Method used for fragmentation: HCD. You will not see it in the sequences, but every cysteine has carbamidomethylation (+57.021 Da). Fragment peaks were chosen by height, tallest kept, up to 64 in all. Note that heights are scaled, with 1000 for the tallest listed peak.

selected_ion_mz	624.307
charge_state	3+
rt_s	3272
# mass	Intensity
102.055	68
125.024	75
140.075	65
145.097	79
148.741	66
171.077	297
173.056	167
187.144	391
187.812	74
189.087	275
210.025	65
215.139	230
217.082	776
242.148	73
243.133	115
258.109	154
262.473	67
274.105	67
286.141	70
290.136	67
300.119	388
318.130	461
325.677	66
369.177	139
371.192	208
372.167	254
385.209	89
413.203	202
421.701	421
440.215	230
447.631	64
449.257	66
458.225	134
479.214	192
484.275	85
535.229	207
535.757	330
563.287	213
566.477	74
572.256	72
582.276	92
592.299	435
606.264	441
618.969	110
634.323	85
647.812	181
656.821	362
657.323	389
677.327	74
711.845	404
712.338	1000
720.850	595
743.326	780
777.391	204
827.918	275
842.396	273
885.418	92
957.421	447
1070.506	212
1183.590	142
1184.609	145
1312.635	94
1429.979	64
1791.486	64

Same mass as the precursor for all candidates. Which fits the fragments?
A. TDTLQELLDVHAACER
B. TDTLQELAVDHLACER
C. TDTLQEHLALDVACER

A = TDTLQELLDVHAACER. Matching the b and y ions to the spectrum gives 19 for A, 13 for B and 11 for C.

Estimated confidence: 0.99
Ion assignments:
712.338: y12-NH3++
743.326: y6
217.082: b2
720.850: y12++
318.130: b3
957.421: y8
606.264: y5
592.299: y10++
421.701: y7++
711.845: y12-H2O++
187.144: int TL-CO
657.323: y11++ 13C
300.119: b3-H2O
656.821: y11++
535.757: y9++
827.918: y14++
189.087: a2
842.396: y7
372.167: y6++
215.139: int TL
1070.506: y9
371.192: int LQE
535.229: y4
777.391: y13++
413.203: b4-H2O
479.214: y8++
647.812: y11-H2O++
258.109: int QE
1183.590: y10
458.225: int DTLQ
243.133: int EL
1312.635: y11
484.275: int LQEL
242.148: int LQ
102.055: imm. E
290.136: a3